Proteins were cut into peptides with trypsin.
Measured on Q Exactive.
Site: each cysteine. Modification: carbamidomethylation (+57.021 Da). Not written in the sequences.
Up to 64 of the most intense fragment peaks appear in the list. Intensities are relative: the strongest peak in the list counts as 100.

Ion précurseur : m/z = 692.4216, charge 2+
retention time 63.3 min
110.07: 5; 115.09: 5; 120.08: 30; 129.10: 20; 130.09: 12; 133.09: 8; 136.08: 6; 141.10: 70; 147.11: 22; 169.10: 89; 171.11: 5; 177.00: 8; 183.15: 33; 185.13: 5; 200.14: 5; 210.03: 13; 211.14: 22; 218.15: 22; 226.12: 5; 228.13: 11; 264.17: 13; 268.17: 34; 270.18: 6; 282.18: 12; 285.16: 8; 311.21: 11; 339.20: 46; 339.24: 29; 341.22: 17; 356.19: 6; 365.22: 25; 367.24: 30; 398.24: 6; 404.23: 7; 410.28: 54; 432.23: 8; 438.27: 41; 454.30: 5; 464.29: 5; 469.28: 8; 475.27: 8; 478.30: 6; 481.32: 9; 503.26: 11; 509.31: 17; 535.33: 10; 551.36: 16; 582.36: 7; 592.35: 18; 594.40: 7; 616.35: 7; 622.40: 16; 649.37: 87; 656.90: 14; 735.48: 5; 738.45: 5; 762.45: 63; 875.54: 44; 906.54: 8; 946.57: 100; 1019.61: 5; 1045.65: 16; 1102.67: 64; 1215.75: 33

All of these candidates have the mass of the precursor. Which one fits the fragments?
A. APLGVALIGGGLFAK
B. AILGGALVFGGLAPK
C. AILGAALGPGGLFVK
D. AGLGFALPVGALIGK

A, APLGVALIGGGLFAK. b and y ions matched to peaks: 22 for A, 3 for B, 3 for C and 2 for D.

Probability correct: 99%
Interpreted peaks:
946.57 y10
169.10 b2
649.37 y7
141.10 a2
1102.67 y12
762.45 y8
410.28 a5
339.20 b4
875.54 y9
438.27 b5
268.17 internal-PLG
183.15 internal-PL-CO
1215.75 y13
367.24 internal-PLGV
120.08 imm. F
365.22 y3
218.15 y2
211.14 internal-PL
147.11 y1
129.10 y1-H2O
592.35 y6
341.22 internal-LGVA
509.31 b6
1045.65 y11
622.40 b7
551.36 internal-PLGVAL
656.90 y14++
264.17 b3-H2O
130.09 y1-NH3
282.18 b3
311.21 a4
228.13 internal-GVA
535.33 y5
481.32 a6
285.16 internal-IGGG
906.54 b11
594.40 a7
270.18 internal-LGV
478.30 y4
735.48 b8
171.11 internal-LG
200.14 y2-H2O
185.13 internal-AL